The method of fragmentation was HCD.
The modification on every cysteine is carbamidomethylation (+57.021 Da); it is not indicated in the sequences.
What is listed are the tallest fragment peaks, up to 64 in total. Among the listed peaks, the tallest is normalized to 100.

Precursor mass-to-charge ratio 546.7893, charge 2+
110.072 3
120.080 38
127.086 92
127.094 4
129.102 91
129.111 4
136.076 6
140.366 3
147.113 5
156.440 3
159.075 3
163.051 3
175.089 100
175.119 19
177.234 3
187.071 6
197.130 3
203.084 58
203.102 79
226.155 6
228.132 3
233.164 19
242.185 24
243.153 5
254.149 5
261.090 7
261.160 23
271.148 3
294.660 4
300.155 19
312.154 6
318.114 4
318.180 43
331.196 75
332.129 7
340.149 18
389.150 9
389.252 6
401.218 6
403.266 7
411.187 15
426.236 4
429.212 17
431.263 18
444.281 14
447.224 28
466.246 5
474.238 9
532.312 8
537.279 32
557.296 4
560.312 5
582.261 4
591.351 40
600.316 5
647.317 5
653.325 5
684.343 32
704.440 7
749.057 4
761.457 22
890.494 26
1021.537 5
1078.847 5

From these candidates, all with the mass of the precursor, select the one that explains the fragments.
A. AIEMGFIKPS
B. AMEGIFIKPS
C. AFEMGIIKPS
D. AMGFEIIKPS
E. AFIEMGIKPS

AMEGIFIKPS, choice B. Count the b and y ions that match: 6 for A, 11 for B, 5 for C, 6 for D and 5 for E.

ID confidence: 0.99
Peak labels: y2 (203.10), y3 (331.20), y4 (444.28), y5 (591.35), y6 (704.44), y7 (761.46), y9 (1021.54), b2 (203.08), b3 (332.13), b4 (389.15), b8 (890.49), a2 (175.09), internal EG-CO (159.08), internal EG (187.07), internal KP (226.16), internal IF-CO (233.16), internal IK (242.19), internal ME (261.09), internal IF (261.16), internal EGI (300.16), internal MEG (318.11), internal GIF (318.18), internal GIFI (431.26), internal EGIF (447.22), immonium F (120.08)